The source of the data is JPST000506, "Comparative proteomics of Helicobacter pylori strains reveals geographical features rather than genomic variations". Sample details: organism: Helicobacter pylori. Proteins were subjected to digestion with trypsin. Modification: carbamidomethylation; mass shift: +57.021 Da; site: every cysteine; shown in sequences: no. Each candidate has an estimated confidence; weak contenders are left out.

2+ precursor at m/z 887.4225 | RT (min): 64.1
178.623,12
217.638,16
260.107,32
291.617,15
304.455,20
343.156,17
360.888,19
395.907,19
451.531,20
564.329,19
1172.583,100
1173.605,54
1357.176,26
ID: MQENVPLSYDYSISK - tentative, 60%; or something else - tentative, 40%
Precursor neutral mass: 1772.830 Da
Peak identities:
y10 1172.583
b2 260.107